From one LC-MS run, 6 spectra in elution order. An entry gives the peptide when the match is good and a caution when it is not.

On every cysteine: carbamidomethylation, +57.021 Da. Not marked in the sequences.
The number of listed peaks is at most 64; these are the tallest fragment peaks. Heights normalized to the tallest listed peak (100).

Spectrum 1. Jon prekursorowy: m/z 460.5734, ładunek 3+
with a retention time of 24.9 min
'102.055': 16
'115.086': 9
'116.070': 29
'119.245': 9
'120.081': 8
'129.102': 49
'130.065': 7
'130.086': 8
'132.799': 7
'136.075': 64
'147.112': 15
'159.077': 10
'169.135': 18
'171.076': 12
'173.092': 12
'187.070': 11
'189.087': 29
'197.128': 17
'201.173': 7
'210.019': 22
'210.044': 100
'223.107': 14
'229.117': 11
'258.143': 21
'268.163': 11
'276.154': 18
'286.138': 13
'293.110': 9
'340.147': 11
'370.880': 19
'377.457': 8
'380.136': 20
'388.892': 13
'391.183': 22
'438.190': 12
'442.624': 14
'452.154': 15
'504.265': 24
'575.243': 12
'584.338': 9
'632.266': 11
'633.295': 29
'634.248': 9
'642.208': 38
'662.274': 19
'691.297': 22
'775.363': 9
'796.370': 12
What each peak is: {"136.08": "immonium Y", "129.10": "y1-H2O", "504.27": "y4", "391.18": "y3", "258.14": "y2-H2O", "276.15": "y2", "102.06": "immonium E", "147.11": "y1", "796.37": "y6", "268.16": "internal PVA", "584.34": "b6", "130.09": "y1-NH3"}
Call: TKPVASYELDEK
Match probability: 90%
Modified residues: none
Matched intensity: 31%
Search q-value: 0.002
Source protein: Acetylornithine deacetylase (argE, P54638)
Residues: 2-13
Precursor neutral mass: 1378.698 Da
Order not shown by the fragments: T1-S6, Y7-E8

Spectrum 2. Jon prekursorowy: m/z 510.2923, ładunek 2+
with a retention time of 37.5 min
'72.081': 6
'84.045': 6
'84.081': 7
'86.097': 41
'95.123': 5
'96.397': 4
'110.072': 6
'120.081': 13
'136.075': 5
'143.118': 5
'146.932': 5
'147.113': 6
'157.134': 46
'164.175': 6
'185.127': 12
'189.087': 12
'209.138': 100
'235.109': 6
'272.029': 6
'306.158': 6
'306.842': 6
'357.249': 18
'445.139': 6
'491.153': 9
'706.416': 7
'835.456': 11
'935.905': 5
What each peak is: {"157.13": "a2", "86.10": "immonium L/I", "357.25": "y3", "120.08": "immonium F", "185.13": "b2", "835.46": "y7", "84.08": "immonium K-NH3", "706.42": "y6", "147.11": "y1", "84.05": "immonium E-H2O"}
Call: AIEFTTPIK
Match probability: 75%
Precursor neutral mass: 1018.570 Da

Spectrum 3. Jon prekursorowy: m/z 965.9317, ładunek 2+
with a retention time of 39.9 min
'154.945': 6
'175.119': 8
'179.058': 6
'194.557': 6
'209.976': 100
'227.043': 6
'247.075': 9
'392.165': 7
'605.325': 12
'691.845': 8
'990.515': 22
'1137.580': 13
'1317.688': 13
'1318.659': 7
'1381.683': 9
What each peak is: {"990.52": "y9", "1137.58": "y10", "1317.69": "y12-CH4SO", "605.33": "y5", "1381.68": "y12", "247.08": "b2", "175.12": "y1", "392.17": "internal PM[+15.9949]F"}
Call: MDSTDPM[+15.9949]FGQTVTTLDR
Match probability: 90%
Modified residues: oxidation on M7
Matched intensity: 40%
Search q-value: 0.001
Source protein: FZ domain-containing protein (DDB_G0286953, Q54L19)
Residues: 66-82
Precursor neutral mass: 1929.849 Da
Order not shown by the fragments: M1-D2, S3-D5, P6-M7, G9-V12, T13-D16

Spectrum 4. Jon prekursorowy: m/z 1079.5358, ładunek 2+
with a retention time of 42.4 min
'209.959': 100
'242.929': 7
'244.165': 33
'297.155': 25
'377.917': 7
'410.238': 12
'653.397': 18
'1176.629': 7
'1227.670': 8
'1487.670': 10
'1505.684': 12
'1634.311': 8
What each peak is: {"244.17": "y2", "297.16": "internal PQA", "653.40": "y6", "1505.68": "b14", "410.24": "internal IPQA", "1487.67": "b14-H2O", "1227.67": "y12"}
Call: DKDNQCGIATMASIPQAIPK
Match probability: 60%
Precursor neutral mass: 2157.057 Da

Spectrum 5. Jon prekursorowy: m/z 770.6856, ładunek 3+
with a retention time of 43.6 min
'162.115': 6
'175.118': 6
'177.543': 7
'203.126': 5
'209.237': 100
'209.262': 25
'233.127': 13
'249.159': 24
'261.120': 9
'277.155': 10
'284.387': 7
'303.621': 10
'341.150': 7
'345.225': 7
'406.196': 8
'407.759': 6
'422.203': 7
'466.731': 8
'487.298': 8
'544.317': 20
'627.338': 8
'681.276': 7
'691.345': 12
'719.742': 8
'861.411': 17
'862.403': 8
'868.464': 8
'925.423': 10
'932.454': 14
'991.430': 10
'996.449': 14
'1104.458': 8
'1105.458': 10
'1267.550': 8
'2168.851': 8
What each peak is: {"249.16": "a2", "544.32": "y6", "932.45": "y10-CH4SO", "996.45": "y10", "691.35": "y7", "277.16": "b2", "925.42": "y9", "487.30": "y5", "406.20": "b3", "345.23": "y3", "175.12": "y1"}
Call: IYETFGEDPYVASM[+15.9949]M[+15.9949]GAAAVR
Match probability: 90%
Modified residues: oxidation on M14 and oxidation on M15
Matched intensity: 30%
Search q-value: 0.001
Source protein: Lysosomal beta glucosidase (gluA, Q23892)
Residues: 240-260
Precursor neutral mass: 2309.035 Da
Order not shown by the fragments: I1-Y2, T4-V11, S13-M14, A19-V20

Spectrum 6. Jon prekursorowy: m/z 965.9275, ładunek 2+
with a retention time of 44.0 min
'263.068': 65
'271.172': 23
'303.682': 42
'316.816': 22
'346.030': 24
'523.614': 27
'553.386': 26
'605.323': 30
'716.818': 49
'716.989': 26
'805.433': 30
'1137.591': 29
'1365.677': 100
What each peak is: {"1365.68": "y12", "263.07": "b2", "605.32": "y5", "805.43": "y7", "1137.59": "y10"}
Call: M[+15.9949]DSTDPMFGQTVTTLDR
Match probability: 90%
Modified residues: oxidation on M1
Matched intensity: 51%
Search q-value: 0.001
Source protein: FZ domain-containing protein (DDB_G0286953, Q54L19)
Residues: 66-82
Precursor neutral mass: 1929.840 Da
Order not shown by the fragments: M1-D2, S3-D5, P6-M7, F8-Q10, T11-V12, T13-R17

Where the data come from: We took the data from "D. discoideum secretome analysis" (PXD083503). Species sampled: Dictyostelium discoideum. The study asks which proteins starved Dictyostelium discoideum amoebae secrete, to list candidate bacteriolytic effectors acting against Pseudomonas aeruginosa. Secreted proteins from a cell-free supernatant of starved cells were identified by LC-MS/MS in a single run. The sample was digested using trypsin. Recorded on Q Exactive.